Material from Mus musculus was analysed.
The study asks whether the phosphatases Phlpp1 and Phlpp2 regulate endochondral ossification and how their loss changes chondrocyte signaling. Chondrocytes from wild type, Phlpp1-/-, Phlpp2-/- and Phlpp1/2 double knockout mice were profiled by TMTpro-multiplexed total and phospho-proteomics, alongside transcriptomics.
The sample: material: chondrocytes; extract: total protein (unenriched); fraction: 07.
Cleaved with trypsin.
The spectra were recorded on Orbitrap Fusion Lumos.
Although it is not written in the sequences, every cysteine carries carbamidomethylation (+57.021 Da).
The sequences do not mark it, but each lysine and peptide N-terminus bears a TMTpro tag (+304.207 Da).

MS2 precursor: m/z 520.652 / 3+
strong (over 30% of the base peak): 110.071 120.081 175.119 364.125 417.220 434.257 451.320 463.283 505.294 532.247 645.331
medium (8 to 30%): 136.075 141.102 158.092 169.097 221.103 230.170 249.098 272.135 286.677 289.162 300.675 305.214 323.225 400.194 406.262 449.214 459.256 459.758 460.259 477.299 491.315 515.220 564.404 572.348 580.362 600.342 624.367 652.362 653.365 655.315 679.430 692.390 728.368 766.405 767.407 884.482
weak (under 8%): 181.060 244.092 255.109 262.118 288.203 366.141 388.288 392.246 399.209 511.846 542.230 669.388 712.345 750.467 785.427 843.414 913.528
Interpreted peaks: 451.32: y1 | 580.36: y2 | 679.43: y3 | 750.47: y4 | 406.26: b1 | 463.28: b2 | 600.34: b3 | 300.68: b3 2+ | 572.35: a3 | 110.07: immonium H | 305.21: tag ion
Possible peptides:
  TGHLPAVEK (0.99)
Modified residues: only the fixed ones | Calculated mass: 1558.9328 Da | Intensity explained: 19% | Backbone bonds with an ion: 7 of 8 | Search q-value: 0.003 | Order not shown by the fragments: L4-P5